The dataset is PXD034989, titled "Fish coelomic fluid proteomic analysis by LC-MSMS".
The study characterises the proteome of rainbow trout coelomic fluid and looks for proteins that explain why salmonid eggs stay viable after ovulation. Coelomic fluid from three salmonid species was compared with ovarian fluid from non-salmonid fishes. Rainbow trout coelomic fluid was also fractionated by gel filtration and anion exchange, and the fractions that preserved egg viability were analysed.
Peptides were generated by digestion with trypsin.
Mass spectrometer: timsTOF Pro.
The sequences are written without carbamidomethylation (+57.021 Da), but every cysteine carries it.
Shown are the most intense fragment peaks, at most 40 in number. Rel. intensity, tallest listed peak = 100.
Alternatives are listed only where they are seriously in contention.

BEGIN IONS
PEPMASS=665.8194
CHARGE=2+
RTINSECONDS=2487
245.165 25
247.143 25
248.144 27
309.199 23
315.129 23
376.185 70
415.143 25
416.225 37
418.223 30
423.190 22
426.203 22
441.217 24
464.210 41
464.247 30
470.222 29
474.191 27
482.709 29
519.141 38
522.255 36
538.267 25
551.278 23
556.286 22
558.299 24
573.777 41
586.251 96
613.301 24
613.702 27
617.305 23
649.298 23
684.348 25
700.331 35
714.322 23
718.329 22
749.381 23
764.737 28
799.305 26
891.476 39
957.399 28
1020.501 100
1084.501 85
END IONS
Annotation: 423.190 y3 | 586.251 y4 | 1084.501 y9 | 247.143 b2 | 376.185 b3 | 522.255 y4-CH4SO | 749.381 y6-CH4SO | 1020.501 y9-CH4SO
Possible peptides: {"FVEAANIYM(+15.99)EK": "90%"}
PTMs: oxidation on M9 | Elemental formula: C60H91N13O19S | Error: -2.4 ppm | Backbone bonds with an ion: 4 of 10 | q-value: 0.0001 | Precursor neutral mass: 1329.624 Da | Stretches of unproven order: F1-V2, A4-I7, M9-K11